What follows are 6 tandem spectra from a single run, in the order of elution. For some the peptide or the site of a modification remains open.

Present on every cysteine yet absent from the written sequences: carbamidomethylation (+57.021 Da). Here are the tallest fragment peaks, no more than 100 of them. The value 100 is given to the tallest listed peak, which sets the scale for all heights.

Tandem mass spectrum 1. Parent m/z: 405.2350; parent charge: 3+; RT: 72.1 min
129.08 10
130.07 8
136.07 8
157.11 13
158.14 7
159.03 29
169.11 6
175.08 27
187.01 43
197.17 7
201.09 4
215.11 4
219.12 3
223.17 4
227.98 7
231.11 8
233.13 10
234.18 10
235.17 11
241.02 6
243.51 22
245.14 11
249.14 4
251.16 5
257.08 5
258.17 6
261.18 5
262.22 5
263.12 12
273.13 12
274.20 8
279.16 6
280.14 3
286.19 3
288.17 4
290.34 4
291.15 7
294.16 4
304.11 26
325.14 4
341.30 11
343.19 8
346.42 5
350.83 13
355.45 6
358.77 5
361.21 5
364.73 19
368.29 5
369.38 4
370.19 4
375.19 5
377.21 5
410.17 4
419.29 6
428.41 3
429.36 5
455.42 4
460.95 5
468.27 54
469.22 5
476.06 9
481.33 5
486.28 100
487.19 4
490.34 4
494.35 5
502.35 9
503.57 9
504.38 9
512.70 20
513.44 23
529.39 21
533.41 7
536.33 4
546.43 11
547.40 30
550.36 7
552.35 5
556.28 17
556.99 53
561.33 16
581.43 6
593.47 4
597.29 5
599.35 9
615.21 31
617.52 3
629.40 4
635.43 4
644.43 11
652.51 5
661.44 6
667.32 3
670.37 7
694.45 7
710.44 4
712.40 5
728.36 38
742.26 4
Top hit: VKEEELPTLR
Estimated confidence: probable
Monoisotopic mass: 1212.6714 Da
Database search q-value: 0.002
Protein match: AMMECR1, putative (CGC20_33645, A0A3Q8IJ16)
Fragment annotation: y1-H2O+ (157.11), y1+ (175.08), y2+ (288.17), y6++ or b6++ (364.73), y4-H2O+ or b4-H2O+ (468.27), y4+ (486.28), y4+ M+1 (487.19), y5+ (599.35), b5+ (615.21), y6+ or b6+ (728.36)

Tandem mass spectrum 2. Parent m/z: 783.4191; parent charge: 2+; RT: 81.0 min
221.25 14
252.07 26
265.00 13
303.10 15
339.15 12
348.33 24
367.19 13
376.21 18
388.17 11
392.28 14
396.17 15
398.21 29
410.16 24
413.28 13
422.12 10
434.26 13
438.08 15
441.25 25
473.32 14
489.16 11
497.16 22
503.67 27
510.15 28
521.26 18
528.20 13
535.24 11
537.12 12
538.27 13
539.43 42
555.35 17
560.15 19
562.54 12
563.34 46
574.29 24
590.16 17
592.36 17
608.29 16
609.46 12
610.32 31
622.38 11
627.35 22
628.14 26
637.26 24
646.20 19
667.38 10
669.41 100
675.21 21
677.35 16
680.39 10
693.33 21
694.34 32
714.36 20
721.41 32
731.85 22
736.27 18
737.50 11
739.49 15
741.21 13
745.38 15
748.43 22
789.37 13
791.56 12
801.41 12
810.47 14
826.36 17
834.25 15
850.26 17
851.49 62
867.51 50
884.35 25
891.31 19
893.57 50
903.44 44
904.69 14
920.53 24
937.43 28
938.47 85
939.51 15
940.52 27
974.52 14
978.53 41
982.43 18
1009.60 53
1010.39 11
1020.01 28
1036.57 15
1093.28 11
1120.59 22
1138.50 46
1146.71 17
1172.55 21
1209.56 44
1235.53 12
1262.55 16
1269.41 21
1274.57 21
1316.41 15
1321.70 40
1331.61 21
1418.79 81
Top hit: SVVAAEAAGHINAEVK
Estimated confidence: probable
Monoisotopic mass: 1564.8209 Da
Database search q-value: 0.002
Fragment annotation: b4-H2O+ (339.15), b5-H2O+ (410.16), y8++ (434.26), y5+ (560.15), b7-H2O+ (610.32), b7+ (628.14), y7+ (810.47), y8+ (867.51), b10+ (893.57), y9+ (938.47), y9+ M+1 (939.51), y10+ (1009.60), b12+ (1120.59), y11+ (1138.50), y12+ (1209.56)

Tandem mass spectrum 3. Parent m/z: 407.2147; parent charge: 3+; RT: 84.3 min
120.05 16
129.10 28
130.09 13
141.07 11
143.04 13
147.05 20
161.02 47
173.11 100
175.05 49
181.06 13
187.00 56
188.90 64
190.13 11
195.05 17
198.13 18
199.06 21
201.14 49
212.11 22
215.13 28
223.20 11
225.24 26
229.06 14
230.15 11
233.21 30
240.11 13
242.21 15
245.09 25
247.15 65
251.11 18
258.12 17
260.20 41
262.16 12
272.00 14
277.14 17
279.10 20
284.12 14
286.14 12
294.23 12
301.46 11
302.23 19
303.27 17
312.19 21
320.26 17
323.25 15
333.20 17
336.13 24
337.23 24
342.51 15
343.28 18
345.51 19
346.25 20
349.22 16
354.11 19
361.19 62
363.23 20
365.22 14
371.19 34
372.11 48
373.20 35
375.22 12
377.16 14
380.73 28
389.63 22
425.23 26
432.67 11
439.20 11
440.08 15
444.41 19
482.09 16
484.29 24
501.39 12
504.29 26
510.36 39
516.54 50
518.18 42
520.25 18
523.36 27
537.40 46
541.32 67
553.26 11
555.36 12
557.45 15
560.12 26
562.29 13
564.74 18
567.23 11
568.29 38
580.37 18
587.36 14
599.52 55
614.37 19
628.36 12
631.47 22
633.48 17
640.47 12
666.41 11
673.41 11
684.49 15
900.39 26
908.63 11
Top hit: TSMFLVGTAHR
Estimated confidence: probable
Monoisotopic mass: 1218.6179 Da
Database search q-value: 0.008
Fragment annotation: imm(F) (120.05), a2+ (161.02), y1+ (175.05), b2+ (188.90), y2+ (312.19), y7++ (377.16), y4+ (484.29), y9++ (516.54), b10++ (523.36), y5+ (541.32), b5+ (580.37), y8+ (900.39)

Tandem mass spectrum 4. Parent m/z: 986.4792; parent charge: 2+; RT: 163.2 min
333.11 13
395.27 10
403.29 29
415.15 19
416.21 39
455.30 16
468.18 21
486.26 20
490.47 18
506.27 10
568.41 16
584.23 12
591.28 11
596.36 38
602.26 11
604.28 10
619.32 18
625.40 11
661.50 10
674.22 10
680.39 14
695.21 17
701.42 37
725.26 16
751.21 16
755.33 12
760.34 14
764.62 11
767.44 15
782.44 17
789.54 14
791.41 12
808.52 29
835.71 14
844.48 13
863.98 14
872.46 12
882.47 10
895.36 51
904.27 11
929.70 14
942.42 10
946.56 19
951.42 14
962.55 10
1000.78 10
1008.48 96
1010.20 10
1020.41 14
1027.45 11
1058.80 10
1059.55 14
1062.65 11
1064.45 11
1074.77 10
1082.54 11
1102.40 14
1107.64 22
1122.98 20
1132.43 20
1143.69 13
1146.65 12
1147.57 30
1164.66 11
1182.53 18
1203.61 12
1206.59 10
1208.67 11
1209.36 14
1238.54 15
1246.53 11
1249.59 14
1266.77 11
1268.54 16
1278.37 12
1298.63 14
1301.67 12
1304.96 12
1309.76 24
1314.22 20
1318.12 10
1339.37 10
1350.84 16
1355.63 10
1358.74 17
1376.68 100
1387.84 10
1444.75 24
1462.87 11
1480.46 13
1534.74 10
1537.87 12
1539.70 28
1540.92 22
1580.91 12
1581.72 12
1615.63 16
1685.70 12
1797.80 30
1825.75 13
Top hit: DGLFYPATVLSGCTPSMR
Estimated confidence: secure
Monoisotopic mass: 1970.9230 Da
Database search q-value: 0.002
Protein match: Aldehyde dehydrogenase (CGC20_19575, A0A3S7XBN9)
Fragment annotation: b4-H2O+ (415.15), y5+ (591.28), b5+ (596.36), y6+ (751.21), y8+ (895.36), b9-H2O+ (946.56), y9+ (1008.48), b10-H2O+ (1059.55), y10+ (1107.64), b11-H2O+ (1146.65), b11+ (1164.66), b12-H2O+ (1203.61), y11+ (1208.67), y13+ (1376.68), y14+ (1539.70), b17+ (1797.80)

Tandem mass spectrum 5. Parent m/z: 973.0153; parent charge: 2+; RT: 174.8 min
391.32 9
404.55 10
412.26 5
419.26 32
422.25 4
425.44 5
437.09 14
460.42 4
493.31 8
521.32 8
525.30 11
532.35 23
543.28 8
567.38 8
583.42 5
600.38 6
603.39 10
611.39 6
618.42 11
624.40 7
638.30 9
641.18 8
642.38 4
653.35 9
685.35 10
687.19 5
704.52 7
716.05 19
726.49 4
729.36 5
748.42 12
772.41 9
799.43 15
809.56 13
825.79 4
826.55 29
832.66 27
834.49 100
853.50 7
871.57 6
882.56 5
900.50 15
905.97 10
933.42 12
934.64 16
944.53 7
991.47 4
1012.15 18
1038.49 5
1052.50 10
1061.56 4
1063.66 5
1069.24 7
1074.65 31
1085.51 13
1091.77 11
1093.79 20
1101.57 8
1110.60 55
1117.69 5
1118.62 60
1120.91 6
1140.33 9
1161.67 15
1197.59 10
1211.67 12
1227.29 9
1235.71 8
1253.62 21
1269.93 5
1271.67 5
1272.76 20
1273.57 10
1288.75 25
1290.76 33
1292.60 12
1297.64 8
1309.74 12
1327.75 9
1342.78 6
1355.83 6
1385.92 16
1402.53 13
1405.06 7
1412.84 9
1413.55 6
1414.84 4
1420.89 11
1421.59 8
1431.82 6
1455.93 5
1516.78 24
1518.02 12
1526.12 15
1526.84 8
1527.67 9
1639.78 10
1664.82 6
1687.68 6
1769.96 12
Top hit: AIVAGLMQSIEDVQSEVR
Estimated confidence: probable
Alternative assignments: GGEALLDGINAVSSQLPFR at M+1, outside chance
Another sequence also explains some of the peaks.
Monoisotopic mass: 1943.9986 Da
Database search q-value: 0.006
Protein match: SPFH domain / Band 7 family protein (CGC20_8690, A0A3S7WVJ3)
Fragment annotation (top candidate): b5+ (412.26), b6+ (525.30), y5-H2O+ (600.38), y5+ (618.42), b7-H2O+ (638.30), y7+ (832.66), b9-H2O+ (853.50), b9+ (871.57), y8-NH3+ (944.53), y9+ (1074.65), y10+ (1161.67), b12-NH3+ (1211.67), y11-H2O+ (1271.67), y11-NH3+ (1272.76), y11-NH3+ M+1 (1273.57), b13-H2O+ (1309.74), b13+ (1327.75), y12+ (1420.89), b14+ (1455.93), y13-NH3+ (1516.78)

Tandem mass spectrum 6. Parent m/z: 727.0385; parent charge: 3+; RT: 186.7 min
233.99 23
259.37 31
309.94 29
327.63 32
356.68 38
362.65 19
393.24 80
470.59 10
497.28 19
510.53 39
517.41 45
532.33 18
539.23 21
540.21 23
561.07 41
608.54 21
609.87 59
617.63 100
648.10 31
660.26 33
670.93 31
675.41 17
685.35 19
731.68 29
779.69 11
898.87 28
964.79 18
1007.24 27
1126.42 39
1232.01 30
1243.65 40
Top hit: unknown

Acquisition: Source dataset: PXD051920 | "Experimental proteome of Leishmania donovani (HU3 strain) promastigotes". Sample species: Leishmania donovani. Deep proteome profiling of Leishmania donovani HU3 promastigotes used for proteogenomic re-annotation of the genome, including new protein-coding genes, N-terminal extensions and post-translational modifications. A single cultured sample was digested by different procedures (S-Trap or in-gel, trypsin or chymotrypsin) and analysed by LC-MS/MS; there are no experimental groups. The sample: strain: HU3; material: promastigote cells; time: mid-logarithmic growth phase; medium: RPMI with 10% fetal bovine serum and hemin. The digest was prepared with trypsin. The instrument in this experiment was LTQ Orbitrap Velos. Fragment m/z values are accurate only to about 0.5.